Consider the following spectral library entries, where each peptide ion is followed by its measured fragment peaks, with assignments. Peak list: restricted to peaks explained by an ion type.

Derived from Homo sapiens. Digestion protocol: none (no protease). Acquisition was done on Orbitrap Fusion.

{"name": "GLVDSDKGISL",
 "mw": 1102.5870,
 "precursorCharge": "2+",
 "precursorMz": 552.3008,
 "m_z": [132.1012, 143.1170, 171.1121, 187.1073, 201.1227, 215.1018, 219.1333, 244.1286, 270.1805, 301.1488, 313.1498, 331.1605, 385.2069, 386.2388, 388.1821, 414.2347, 417.1608, 446.1880, 517.3333, 632.3597, 687.3647, 697.3508, 701.3822, 715.3602, 719.3909, 754.3702, 772.3812, 816.4071, 834.4177, 857.4697, 885.4651, 915.4824, 933.4864, 954.4879, 972.4951],
 "ab": [0.212, 1.000, 0.433, 0.086, 0.068, 0.109, 0.423, 0.109, 0.068, 0.041, 0.054, 0.076, 0.044, 0.057, 0.102, 0.043, 0.058, 0.088, 0.163, 0.065, 0.126, 0.111, 0.044, 0.396, 0.486, 0.162, 0.331, 0.188, 0.952, 0.139, 0.242, 0.045, 0.348, 0.050, 0.048],
 "ion": ["y1", "a2", "b2", "int. VD-CO", "y2-H2O", "int. VD", "y2", "int. DK", "b3", "int. DKG", "int. SDK-H2O", "int. SDK", "b4", "int. KGIS", "int. SDKG", "int. DKGI", "int. VDSD", "int. DSDK", "y5", "y6", "a7", "b7-H2O", "y7-H2O", "b7", "y7", "b8-H2O", "b8", "y8-H2O", "y8", "a9", "b9", "y9-H2O", "y9", "b10-H2O", "b10"]}
Confidence: high, 99%